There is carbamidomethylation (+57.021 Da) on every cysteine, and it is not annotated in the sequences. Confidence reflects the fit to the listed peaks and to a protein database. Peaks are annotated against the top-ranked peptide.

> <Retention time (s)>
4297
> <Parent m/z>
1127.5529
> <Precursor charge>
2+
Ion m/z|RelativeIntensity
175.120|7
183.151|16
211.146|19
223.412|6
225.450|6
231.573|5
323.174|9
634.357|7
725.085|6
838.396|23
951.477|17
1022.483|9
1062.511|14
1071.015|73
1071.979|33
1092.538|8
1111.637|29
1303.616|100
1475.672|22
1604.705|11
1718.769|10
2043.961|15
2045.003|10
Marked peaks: y1 at 175.120; y6 at 634.357; y13 at 1303.616; y15 at 1475.672; y16 at 1604.705; y20 at 2043.961; y20^2 at 1022.483; y21^2 at 1071.015; b2 at 211.146; b9 at 951.477; y21-NH3^2 at 1062.511; a2 at 183.151; PPQ internal at 323.174
Candidate sequences: {"LPPQTLEGDPGAEGEEGTTTVR": "90%"}
Chemical formula: C94H152N26O38; Calculated monoisotopic mass: 2253.0761 Da; Precursor mass error: +6.7 ppm; Explained intensity: 70%; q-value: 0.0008; Protein: 7SK snRNA methylphosphate capping enzyme (MEPCE, Q7L2J0); Protein positions: 497-518; Taxon: Homo sapiens; Neutral mass: 2253.091 Da

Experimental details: Source organism: Homo sapiens. Conditions of this sample: material: RNA pull-down eluate; treatment: bait: biotinylated sense HILPS RNA. Protein cleavage by trypsin. These are HCD spectra acquired on Q Exactive.